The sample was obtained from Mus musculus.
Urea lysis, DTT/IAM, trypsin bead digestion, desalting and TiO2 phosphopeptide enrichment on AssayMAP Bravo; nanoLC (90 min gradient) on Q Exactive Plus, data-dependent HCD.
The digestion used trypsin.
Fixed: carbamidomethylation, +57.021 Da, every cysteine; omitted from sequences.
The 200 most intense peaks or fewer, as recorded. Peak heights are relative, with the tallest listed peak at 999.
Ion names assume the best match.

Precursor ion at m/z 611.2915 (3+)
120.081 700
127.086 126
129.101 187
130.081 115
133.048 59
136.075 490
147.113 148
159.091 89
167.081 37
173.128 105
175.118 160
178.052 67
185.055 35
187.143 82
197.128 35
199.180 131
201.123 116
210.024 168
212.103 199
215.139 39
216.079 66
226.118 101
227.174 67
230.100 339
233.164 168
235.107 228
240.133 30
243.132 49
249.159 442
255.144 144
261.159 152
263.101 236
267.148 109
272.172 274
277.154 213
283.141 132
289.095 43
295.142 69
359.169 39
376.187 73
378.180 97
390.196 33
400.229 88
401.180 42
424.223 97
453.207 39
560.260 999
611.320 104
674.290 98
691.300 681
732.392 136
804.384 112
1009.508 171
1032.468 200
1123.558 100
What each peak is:
m/z 175.12: y1
m/z 272.17: y2
m/z 400.23: y3
m/z 560.26: y4
m/z 691.30: y5
m/z 804.38: y6
m/z 1032.47: y9
m/z 277.15: b2
m/z 424.22: b3
m/z 255.14: y2-NH3
m/z 1123.56: b10-H2O
m/z 249.16: a2
m/z 226.12: internal QP
m/z 267.15: internal FF-CO
m/z 289.10: internal CQ
m/z 295.14: internal FF
m/z 120.08: F immonium
m/z 136.08: Y immonium
Top candidate: LYFFTQGGNLMCQPR (very high)
Molecular formula: C82H122N22O22S2
Precursor mass error: -1.0 ppm
Intensity explained: 55%
Cleavages seen: 9 of 14
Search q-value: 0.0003
Residues whose order the peaks leave open: L1-Y2, F4-Q6, G7-N9